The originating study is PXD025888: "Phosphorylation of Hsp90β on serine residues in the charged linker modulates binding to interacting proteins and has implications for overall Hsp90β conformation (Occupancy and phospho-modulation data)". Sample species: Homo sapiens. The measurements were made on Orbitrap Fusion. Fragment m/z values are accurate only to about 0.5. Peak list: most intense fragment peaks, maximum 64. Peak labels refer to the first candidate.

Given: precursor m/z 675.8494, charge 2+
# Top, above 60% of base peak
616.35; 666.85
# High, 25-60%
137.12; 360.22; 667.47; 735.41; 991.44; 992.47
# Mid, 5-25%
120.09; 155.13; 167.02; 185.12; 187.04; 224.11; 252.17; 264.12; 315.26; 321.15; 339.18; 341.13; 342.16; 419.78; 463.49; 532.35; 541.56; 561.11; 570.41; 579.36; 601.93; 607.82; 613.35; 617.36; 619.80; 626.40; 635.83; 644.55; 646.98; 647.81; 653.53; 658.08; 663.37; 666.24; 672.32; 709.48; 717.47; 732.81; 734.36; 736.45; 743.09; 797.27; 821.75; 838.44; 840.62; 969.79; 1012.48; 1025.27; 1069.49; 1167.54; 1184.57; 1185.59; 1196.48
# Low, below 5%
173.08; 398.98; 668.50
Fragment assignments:
m/z 185.12: y1
m/z 339.18: y3
m/z 616.35: y5
m/z 991.44: y8
m/z 579.36: y9²⁺
m/z 607.82: y10²⁺
m/z 360.22: b3
m/z 735.41: b6
m/z 1012.48: b8
m/z 1069.49: b9
m/z 167.02: y1-H2O
m/z 264.12: y2-H2O
m/z 321.15: y3-H2O
m/z 570.41: y9-H2O²⁺
m/z 1196.48: y10-H2O
m/z 342.16: b3-H2O
m/z 717.47: b6-H2O
m/z 666.85: prec-H2O²⁺
m/z 617.36: y5 M+1
m/z 736.45: b6 M+1
m/z 992.47: y8 M+1
ID: K[+8.0142]GR[+10.0083]PYDYNGPR[+10.0083]
Match confidence: very strong
Runners-up: none found
PTMs: a heavy SILAC label on K1, a heavy SILAC label on R3 and a heavy SILAC label on R11
Theoretical neutral mass: 1349.6835 Da
Precursor mass error: +0.6 ppm
Share of listed intensity explained: 56%
Protein: Protein disulfide-isomerase A4 (PDIA4, P13667)
Protein positions: 260-270